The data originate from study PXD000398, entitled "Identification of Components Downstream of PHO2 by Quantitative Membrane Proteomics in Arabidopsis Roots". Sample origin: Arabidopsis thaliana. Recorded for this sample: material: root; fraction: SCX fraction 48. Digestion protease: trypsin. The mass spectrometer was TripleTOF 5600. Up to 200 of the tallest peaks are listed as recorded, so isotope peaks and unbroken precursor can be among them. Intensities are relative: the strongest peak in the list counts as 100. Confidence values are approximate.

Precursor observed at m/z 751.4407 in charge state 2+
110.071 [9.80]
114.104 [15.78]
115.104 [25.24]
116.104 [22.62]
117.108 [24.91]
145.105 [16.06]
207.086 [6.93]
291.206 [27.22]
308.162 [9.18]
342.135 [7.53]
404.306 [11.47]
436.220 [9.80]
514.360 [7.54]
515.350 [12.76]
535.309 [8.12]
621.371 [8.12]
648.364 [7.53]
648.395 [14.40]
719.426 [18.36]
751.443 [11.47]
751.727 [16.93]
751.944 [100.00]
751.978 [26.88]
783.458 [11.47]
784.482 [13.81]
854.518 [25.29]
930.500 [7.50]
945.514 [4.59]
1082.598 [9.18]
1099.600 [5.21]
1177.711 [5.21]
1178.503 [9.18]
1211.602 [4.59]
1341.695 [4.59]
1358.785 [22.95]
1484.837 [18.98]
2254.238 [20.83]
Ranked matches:
1) [iTRAQ4plex]-YLNLAHNQLK[iTRAQ4plex]	probable, 90%
PTMs: an iTRAQ 4-plex tag on the N-terminus and an iTRAQ 4-plex tag on K10
Monoisotopic mass: 1500.8656 Da
Mass error: +0.8 ppm
Matched intensity: 28%
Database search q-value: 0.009
Precursor neutral mass: 1500.867 Da
Peak assignments: 854.518 -> y6, 115.104 -> reporter ion, 117.108 -> reporter ion, 116.104 -> reporter ion, 114.104 -> reporter ion, 648.395 -> b4, 404.306 -> y2, 110.071 -> imm. H, 535.309 -> b3, 1177.711 -> y9-17